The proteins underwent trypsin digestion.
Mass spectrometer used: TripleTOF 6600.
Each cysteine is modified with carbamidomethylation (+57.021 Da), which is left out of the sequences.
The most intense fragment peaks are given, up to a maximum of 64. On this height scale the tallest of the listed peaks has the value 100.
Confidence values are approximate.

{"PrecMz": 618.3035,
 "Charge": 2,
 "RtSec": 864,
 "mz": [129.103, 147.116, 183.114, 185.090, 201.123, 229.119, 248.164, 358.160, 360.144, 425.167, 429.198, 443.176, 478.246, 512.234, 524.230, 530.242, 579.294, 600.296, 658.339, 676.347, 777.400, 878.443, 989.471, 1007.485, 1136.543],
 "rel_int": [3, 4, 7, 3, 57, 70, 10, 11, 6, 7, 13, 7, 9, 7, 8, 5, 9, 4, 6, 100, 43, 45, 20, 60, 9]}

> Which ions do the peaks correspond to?
147.116 y1+, 248.164 y2+, 478.246 y4+, 579.294 y5+, 676.347 y6+, 777.400 y7+, 878.443 y8+, 1007.485 y9+, 1136.543 y10+, 229.119 b2+, 358.160 b3+, 129.103 y1-H2O+, 658.339 y6-H2O+, 989.471 y9-H2O+, 201.123 a2+, 429.198 ETTP internal, 530.242 PTTET internal

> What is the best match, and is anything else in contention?
VEETTPTTETK (99%)

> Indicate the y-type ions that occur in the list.
y1, y2, y4, y5, y6, y7, y8, y9 and y10.

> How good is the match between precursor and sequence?
The m/z should be 618.3037 in theory, so the error is -0.3 ppm.

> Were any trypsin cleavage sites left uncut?
Missed cleavages: none.